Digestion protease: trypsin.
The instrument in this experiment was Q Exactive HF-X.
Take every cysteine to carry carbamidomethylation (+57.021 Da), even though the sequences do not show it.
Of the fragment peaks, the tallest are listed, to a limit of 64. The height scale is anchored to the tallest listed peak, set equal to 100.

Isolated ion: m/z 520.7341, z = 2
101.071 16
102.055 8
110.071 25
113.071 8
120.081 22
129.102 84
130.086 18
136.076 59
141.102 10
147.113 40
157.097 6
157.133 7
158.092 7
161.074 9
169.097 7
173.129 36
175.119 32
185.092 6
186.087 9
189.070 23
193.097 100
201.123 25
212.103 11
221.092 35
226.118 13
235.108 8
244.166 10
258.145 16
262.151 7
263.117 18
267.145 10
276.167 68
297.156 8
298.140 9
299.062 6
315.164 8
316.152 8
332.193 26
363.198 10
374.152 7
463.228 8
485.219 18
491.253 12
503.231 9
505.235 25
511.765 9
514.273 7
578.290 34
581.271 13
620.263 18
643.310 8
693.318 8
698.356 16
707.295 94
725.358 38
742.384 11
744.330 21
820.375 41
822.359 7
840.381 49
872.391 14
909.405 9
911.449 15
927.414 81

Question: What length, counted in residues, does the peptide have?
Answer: 9 residues.

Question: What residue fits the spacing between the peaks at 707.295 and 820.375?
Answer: They sit 113.080 apart, and that matches leucine or isoleucine (L/I) (residue mass 113.084).

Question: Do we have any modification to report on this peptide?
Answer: No, nothing to report.

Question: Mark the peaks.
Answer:
  136.076 immonium Y
  158.092 y1-NH3
  175.119 y1
  193.097 a2
  221.092 b2
  276.167 y2
  298.140 int(LSD-H2O)
  316.152 int(LSD)
  505.235 y4
  620.263 y5
  707.295 y6
  820.375 y7

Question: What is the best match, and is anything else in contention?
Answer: GYLSDNDTR, confident
Another precursor seems to contribute: APQYSMTSR, charge 2, m/z 520.74; its peaks: b2 169.097, y2 262.151, b3 297.156, y3 363.198, y5 581.271, y6 744.330, y7 872.391